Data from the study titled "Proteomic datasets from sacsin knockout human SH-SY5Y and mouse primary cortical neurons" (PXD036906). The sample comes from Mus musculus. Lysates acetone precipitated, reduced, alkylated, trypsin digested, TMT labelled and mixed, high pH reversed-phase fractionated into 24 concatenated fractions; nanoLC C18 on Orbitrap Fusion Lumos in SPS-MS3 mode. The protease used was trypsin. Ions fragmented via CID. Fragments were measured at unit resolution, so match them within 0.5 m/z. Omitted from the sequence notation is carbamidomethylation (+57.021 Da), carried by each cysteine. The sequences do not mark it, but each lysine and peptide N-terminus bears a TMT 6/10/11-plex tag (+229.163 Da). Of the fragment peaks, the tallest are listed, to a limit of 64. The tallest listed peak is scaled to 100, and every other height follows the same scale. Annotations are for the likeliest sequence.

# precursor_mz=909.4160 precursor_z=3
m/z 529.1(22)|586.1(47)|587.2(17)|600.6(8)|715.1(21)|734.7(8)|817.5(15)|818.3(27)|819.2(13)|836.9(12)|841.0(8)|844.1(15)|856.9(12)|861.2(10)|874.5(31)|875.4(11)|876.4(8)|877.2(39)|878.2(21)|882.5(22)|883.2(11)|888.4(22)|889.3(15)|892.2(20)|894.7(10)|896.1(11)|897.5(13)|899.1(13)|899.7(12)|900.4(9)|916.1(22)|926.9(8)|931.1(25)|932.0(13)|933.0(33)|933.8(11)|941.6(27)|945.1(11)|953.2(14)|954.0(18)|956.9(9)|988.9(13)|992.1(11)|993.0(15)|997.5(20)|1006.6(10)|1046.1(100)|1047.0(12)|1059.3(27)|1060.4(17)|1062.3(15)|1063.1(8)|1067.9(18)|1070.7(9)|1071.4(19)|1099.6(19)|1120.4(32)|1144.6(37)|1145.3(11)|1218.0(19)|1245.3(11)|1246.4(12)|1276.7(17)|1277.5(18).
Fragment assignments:
* 529.1 = y5
* 586.1 = y6 +G
* 715.1 = y7 +E
* 844.1 = y8 +E
* 945.1 = y9 +T
* 818.3 = b5
* 931.1 = b6 +L
* 1059.3 = b8 +GA
* 1245.3 = b9 +W
* 941.6 = b14(2+)
* 1070.7 = b16(2+) +EE
* 933.0 = b14-H2O(2+)
* 587.2 = y6 iso1
* 819.2 = b5 iso1
* 932.0 = b6 iso1
* 1060.4 = b8 iso1
Possible identities:
1. DTGEWLGAWDNCFTEEGPSAVR (confidence 90%)
Elemental formula: C116[13C]4H173N30[15N]O40S | Mass error: -0.7 ppm | Protein match: NHL repeat-containing protein 3 (Nhlrc3, Q8CCH2) | Residues: 243-264 | Precursor neutral mass: 2725.226 Da